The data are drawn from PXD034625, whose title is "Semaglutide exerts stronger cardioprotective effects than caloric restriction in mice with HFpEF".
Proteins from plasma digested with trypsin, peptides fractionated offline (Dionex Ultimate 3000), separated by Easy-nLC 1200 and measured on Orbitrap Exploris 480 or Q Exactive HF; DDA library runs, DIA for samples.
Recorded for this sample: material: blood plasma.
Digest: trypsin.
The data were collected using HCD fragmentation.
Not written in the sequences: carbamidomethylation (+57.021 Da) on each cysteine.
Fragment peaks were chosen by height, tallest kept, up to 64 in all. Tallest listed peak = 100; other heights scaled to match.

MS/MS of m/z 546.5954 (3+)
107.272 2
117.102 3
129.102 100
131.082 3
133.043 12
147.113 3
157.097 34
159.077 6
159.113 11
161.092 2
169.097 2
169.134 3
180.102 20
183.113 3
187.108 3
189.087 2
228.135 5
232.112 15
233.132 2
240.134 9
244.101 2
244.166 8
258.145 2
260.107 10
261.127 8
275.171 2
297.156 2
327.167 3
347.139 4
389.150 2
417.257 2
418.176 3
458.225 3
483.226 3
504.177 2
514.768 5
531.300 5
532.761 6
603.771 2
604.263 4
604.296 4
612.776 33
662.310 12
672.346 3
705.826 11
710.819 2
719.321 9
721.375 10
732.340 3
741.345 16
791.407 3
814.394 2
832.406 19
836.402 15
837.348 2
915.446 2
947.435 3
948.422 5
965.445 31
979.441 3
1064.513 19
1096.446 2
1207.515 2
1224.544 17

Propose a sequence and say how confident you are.
- GVASVCVEDW[+3.9949]NNRK - fairly high, 90%

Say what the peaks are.
a2 = 129.102, b2 = 157.097, y9^2+ = 612.776, y7 = 965.445, y8 = 1064.513, y9 = 1224.544, y12^2+ = 741.345, y6 = 836.402, int(VC-28) = 232.112, y10^2+ = 662.310, immonium C(cam) = 133.043, int(SV-28) = 159.113, y11^2+ = 705.826, int(VC) = 260.107, y5 = 721.375, int(VAS-18) = 240.134, y8^2+ = 532.761, int(AS) = 159.077, y7-17 = 948.422, b3 = 228.135, y4 = 531.300, y9-17^2+ = 604.263, int(SVC) = 347.139, int(SV) = 187.108, y7-18 = 947.435, int(AS-28) = 131.082, y12-18^2+ = 732.340, y7^2+ = 483.226, y1 = 147.113, int(ASVC) = 418.176, b4-18 = 297.156, y9-17 = 1207.515, y9-18^2+ = 603.771, y3 = 417.257, int(CVE) = 389.150, int(SV-18) = 169.097, int(VAS) = 258.145, int(CVED) = 504.177

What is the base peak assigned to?
m/z 129.102 corresponds to a2, i.e. the first 2 residues (GV), charge 1+, minus CO.